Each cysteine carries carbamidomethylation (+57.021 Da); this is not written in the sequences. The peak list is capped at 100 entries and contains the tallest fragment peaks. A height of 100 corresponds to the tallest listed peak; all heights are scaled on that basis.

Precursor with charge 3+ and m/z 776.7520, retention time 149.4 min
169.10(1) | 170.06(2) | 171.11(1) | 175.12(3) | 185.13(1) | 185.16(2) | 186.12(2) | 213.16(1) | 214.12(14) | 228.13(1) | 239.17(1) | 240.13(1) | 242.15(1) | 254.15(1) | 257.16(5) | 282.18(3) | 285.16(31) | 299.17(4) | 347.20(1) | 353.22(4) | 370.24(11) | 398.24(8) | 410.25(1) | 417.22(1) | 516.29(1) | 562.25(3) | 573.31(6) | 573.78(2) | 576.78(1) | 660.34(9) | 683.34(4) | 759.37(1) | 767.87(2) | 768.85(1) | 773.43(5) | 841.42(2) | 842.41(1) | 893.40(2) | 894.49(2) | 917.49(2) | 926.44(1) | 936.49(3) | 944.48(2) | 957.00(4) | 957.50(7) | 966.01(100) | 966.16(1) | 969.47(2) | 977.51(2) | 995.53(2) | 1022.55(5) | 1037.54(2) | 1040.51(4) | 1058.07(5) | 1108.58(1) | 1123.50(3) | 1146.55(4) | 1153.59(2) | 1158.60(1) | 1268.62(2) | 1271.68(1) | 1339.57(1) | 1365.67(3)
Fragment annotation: 175.12 y1+; 417.22 y3+; 516.29 y4+; 573.31 y5+; 660.34 y6+; 773.43 y7+; 936.49 y8+; 1037.54 y9+; 1108.58 y10+; 917.49 y18++; 966.01 y19++; 1022.55 y20++; 1058.07 y21++; 214.12 b3+; 285.16 b4+; 398.24 b5+; 957.00 y19-H2O++; 957.50 y19-NH3++; 186.12 a3+; 257.16 a4+; 370.24 a5+; 171.11 internal-VA; 185.13 internal-AI; 228.13 internal-VQ; 254.15 internal-PGV; 282.18 internal-AIP; 410.25 internal-PGVR
Candidate: GGVAIPGVRPGSATATYLSGVQNR - confident, 99%
Modified residues: none
Molecular formula: C100H166N32O32
Mass error: -0.2 ppm
Intensity explained: 77%
Bond coverage: 13 of 23
Precursor neutral mass: 2327.234 Da

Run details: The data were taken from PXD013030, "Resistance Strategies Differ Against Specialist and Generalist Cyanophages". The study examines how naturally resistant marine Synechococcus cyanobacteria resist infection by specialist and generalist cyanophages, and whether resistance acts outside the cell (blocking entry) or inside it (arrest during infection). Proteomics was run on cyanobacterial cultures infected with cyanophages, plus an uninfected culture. Sample conditions: organism: Synechococcus; treatment: cyanophage infection. For digestion, trypsin was used. Spectra were recorded on Q Exactive using HCD fragmentation.